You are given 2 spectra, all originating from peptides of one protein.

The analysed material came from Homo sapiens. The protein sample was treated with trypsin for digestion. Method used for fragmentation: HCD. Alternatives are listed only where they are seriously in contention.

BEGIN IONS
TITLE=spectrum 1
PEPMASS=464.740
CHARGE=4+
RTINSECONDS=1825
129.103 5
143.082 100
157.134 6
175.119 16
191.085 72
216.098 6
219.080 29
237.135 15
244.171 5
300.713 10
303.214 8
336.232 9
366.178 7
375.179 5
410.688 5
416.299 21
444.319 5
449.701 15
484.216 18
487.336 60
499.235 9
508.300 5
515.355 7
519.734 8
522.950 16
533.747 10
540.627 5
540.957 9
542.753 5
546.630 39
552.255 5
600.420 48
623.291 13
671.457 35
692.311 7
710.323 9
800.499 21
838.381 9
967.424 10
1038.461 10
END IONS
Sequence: SMAGSGHNVSQEALAIKR
Conf.: 0.99
Labelled peaks: 191.09 a2, 487.34 y4, 600.42 y5, 546.63 y16(3+), 671.46 y6, 219.08 b2, 800.50 y7, 416.30 y3, 175.12 y1, 522.95 y15(3+), 300.71 y5(2+), 336.23 y6(2+), 303.21 y2, 216.10 internal-SQ, 508.30 y9(2+), 244.17 y4(2+)

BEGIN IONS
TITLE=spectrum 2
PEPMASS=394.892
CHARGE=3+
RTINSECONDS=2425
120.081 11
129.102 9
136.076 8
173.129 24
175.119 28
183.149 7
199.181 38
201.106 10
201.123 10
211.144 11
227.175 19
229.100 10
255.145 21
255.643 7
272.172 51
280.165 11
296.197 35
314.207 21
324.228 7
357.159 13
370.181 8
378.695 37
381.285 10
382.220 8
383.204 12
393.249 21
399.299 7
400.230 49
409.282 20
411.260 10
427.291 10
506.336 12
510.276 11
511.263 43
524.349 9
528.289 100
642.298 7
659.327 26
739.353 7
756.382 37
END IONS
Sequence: LLSLPMQQPR
Conf.: 0.99
Labelled peaks: 528.29 y4, 272.17 y2, 400.23 y3, 511.26 y4-NH3, 199.18 a2, 378.70 y6(2+), 756.38 y6, 296.20 b3-H2O, 175.12 y1, 659.33 y5, 173.13 internal-LS-CO, 314.21 b3, 255.15 y2-NH3, 409.28 b4-H2O, 227.18 b2, 357.16 internal-PMQ, 383.20 y3-NH3, 506.34 b5-H2O, 211.14 internal-LP, 510.28 y4-H2O, 201.11 internal-PM-CO, 427.29 b4, 411.26 internal-LSLP, 201.12 internal-LS, 229.10 internal-PM, 524.35 b5, 370.18 y6-NH3(2+), 382.22 y3-H2O, 399.30 a4, 739.35 y6-NH3, 183.15 internal-LP-CO, 642.30 y5-NH3

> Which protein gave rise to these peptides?
CMP-N-acetylneuraminate-beta-galactosamide-alpha-2,3-sialyltransferase 4 (ST3GAL4, Q11206).

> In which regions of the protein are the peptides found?
LLSLPMQQPR (244-253), SMAGSGHNVSQEALAIKR (303-320).

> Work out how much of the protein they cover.
28 of 333 residues, which is 8%.